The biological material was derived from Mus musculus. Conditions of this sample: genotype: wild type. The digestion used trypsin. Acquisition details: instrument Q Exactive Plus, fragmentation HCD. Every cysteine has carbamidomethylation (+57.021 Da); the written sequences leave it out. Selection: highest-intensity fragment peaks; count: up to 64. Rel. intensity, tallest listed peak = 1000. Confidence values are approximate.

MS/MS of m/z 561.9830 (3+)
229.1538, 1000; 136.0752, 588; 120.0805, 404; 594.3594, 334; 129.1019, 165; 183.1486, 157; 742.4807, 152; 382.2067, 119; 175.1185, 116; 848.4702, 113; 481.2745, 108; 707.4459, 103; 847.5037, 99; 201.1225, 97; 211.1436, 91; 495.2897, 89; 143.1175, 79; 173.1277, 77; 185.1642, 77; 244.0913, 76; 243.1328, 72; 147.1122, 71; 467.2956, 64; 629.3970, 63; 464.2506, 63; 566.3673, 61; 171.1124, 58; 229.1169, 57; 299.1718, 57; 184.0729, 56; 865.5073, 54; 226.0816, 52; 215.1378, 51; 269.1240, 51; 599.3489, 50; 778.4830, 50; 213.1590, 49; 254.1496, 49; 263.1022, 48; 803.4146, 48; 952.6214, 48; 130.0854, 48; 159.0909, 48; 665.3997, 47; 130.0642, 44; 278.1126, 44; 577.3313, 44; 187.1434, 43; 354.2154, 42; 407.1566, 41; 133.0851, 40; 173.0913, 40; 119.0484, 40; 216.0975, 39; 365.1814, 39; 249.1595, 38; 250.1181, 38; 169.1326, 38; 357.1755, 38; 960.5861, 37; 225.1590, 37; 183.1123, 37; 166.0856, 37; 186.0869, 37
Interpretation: LPNGLVIASLENYAPL, probability 0.99
PTMs: none
Error: +1.7 ppm
Intensity explained: 66%
Cleavages seen: 8 of 15
Taxon: Mus musculus
Precursor neutral mass: 1682.927 Da
Peptide ends: one end was not made by the enzyme
Order taken from the database: L1-P2, N3-G4, L10-A14, P15-L16
What each peak is:
229.1538, 1000 "y2"; 136.0752, 588 "Imm-Y"; 120.0805, 404 "?"; 594.3594, 334 "b6"; 129.1019, 165 "?"; 183.1486, 157 "a2"; 742.4807, 152 "?"; 382.2067, 119 "b4"; 175.1185, 116 "?"; 848.4702, 113 "?"; 481.2745, 108 "internal-PNGLV"; 707.4459, 103 "b7"; 847.5037, 99 "b9-H2O"; 201.1225, 97 "internal-SL"; 211.1436, 91 "b2"; 495.2897, 89 "b5"; 143.1175, 79 "internal-GL-CO"; 173.1277, 77 "internal-SL-CO"; 185.1642, 77 "internal-LV-CO"; 244.0913, 76 "internal-EN"; 243.1328, 72 "internal-LE"; 147.1122, 71 "?"; 467.2956, 64 "a5"; 629.3970, 63 "?"; 464.2506, 63 "?"; 566.3673, 61 "a6"; 171.1124, 58 "internal-GL"; 229.1169, 57 "?"; 299.1718, 57 "?"; 184.0729, 56 "?"; 865.5073, 54 "b9"; 226.0816, 52 "internal-EN-H2O"; 215.1378, 51 "internal-LE-CO"; 269.1240, 51 "internal-PNG"; 599.3489, 50 "?"; 778.4830, 50 "b8"; 213.1590, 49 "internal-LV"; 254.1496, 49 "?"; 263.1022, 48 "?"; 803.4146, 48 "?"; 952.6214, 48 "?"; 130.0854, 48 "?"; 159.0909, 48 "?"; 665.3997, 47 "?"; 130.0642, 44 "?"; 278.1126, 44 "internal-NY"; 577.3313, 44 "b6-NH3"; 187.1434, 43 "?"; 354.2154, 42 "a4"; 407.1566, 41 "internal-ENY"; 133.0851, 40 "?"; 173.0913, 40 "?"; 119.0484, 40 "?"; 216.0975, 39 "internal-EN-CO"; 365.1814, 39 "b4-NH3"; 249.1595, 38 "?"; 250.1181, 38 "internal-NY-CO"; 169.1326, 38 "?"; 357.1755, 38 "internal-LEN"; 960.5861, 37 "b10-H2O"; 225.1590, 37 "?"; 183.1123, 37 "internal-SL-H2O"; 166.0856, 37 "?"; 186.0869, 37 "?"